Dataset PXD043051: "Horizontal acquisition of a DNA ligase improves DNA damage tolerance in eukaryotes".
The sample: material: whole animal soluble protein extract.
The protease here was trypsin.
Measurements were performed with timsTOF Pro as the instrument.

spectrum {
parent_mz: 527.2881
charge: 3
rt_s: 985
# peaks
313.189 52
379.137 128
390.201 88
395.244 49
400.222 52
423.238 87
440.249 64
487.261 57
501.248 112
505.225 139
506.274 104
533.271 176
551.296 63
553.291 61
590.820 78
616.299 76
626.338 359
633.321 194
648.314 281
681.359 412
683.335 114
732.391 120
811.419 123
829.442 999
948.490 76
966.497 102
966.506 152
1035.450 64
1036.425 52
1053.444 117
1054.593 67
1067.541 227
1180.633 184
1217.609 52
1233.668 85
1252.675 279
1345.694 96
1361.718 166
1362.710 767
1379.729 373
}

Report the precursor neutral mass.
The m/z less the proton mass (1.00728), all multiplied by 3, is 1578.842 Da.

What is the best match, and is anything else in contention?
1. SLQALTHPVKDNEK (prob. 99%)

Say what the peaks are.
829.442 y7, 1362.710 y12-NH3, 681.359 y12-H2O^2, 1379.729 y12, 626.338 y11^2, 1067.541 y9, 633.321 y5, 1180.633 y10, 1361.718 y12-H2O, 505.225 y4, 732.391 y6, 683.335 internal PVKDNE, 966.497 y8, 390.201 y3, 423.238 internal ALTH, 1233.668 y11-H2O, 590.820 y10^2, 616.299 y5-NH3, 948.490 y8-H2O, 440.249 internal PVKD, 400.222 b4, 313.189 internal LQA

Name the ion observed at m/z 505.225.
m/z 505.225: y4, the last 4 residues (DNEK), charge 1+.

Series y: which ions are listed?
y3, y4, y5, y6, y7, y8, y9, y10, y11 and y12.

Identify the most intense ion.
The m/z 829.442 peak is y7, meaning the last 7 residues (PVKDNEK), charge 1+.